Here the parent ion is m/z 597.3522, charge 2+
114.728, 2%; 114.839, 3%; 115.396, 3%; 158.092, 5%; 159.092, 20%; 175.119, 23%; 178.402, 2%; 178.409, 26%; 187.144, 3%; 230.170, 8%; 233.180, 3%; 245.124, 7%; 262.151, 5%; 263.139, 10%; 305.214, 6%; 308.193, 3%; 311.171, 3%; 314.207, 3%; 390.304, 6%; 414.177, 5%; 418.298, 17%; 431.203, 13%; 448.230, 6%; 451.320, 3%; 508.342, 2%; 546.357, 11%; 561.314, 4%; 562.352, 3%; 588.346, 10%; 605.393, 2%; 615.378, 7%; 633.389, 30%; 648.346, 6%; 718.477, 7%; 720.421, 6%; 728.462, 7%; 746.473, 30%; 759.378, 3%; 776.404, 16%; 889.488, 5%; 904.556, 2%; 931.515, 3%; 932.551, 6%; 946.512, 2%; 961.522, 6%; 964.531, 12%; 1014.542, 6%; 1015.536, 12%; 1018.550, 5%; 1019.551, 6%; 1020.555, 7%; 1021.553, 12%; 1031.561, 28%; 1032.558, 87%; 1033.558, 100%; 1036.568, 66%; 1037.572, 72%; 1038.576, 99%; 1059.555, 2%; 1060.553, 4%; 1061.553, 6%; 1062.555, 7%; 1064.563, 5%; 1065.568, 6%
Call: (tmtpro)-IQSIWSR
Estimated confidence: almost certain
Modified residues: a TMTpro tag on the N-terminus
Elemental formula: C48[13C]7H89N13[15N]2O14
Calculated monoisotopic mass: 1192.6889 Da
Precursor mass error: +0.8 ppm
Share of listed intensity explained: 28%
Cleavages seen: 6 of 6
Observed mass: 1192.690 Da
Order not fixed by the main ion series: none
Interpreted peaks:
m/z 175.119: y1
m/z 262.151: y2
m/z 448.230: y3
m/z 561.314: y4
m/z 648.346: y5
m/z 776.404: y6
m/z 418.298: b1
m/z 546.357: b2
m/z 633.389: b3
m/z 746.473: b4
m/z 932.551: b5
m/z 158.092: y1-NH3
m/z 245.124: y2-NH3
m/z 431.203: y3-NH3
m/z 759.378: y6-NH3
m/z 615.378: b3-H2O
m/z 728.462: b4-H2O
m/z 390.304: a1
m/z 605.393: a3
m/z 718.477: a4
m/z 904.556: a5
m/z 588.346: prec-H2O^2+
m/z 159.092: immonium W
m/z 305.214: tag ion

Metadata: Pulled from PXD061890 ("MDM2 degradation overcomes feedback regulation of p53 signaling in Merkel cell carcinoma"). The sample was sourced from Homo sapiens. Cells lysed in 8 M urea/EPPS, reduced (TCEP), alkylated (iodoacetamide), methanol-chloroform precipitated, trypsin digested, TMT labelled and fractionated; analysed on Orbitrap Fusion Lumos. The enzyme used for digestion was trypsin. The spectra come from Orbitrap Fusion Lumos, and fragmentation was by HCD.